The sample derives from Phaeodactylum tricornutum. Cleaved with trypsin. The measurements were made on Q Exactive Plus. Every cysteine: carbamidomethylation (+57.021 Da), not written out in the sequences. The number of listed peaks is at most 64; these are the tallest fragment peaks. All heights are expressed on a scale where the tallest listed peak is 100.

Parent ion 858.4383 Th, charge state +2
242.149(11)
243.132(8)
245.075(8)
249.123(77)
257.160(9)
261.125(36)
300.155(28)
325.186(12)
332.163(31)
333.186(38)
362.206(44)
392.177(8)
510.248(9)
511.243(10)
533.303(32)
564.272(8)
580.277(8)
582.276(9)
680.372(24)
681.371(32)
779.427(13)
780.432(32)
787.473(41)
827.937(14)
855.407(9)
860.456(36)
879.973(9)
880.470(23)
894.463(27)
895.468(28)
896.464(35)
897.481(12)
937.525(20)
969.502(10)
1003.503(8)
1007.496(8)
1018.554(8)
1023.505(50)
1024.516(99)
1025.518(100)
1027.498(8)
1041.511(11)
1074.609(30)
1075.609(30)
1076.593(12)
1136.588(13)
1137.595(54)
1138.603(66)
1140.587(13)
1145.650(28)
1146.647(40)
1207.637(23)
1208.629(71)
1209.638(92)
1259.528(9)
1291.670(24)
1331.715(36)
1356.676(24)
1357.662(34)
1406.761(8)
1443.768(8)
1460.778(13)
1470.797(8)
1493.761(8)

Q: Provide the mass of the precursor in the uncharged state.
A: Using (m/z − 1.00728) × 2, the mass is 1714.862 Da.

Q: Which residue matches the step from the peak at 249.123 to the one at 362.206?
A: The separation is 113.083, consistent with leucine or isoleucine (L/I) at residue mass 113.084.

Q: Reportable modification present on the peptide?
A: Yes. Reportable: oxidation on M4.

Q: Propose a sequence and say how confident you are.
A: TFLM[Oxidation]AIEDVFSITGR - almost certain

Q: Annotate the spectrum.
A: 249.123 [b2] | 1023.505 [y9] | 362.206 [b3] | 333.186 [y3] | 533.303 [y5] | 332.163 [int(LM[Oxidation]A)] | 895.468 [y8 isotope] | 894.463 [y8] | 680.372 [y6] | 1207.637 [y11] | 779.427 [y7] | 1136.588 [y10] | 580.277 [b5]

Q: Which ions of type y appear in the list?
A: y3, y5, y6, y7, y8, y9, y10 and y11.

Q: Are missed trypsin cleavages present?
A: No, none.

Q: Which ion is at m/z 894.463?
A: Ion: y8. m/z: 894.463. Corresponds to the last 8 residues (DVFSITGR), charge 1+.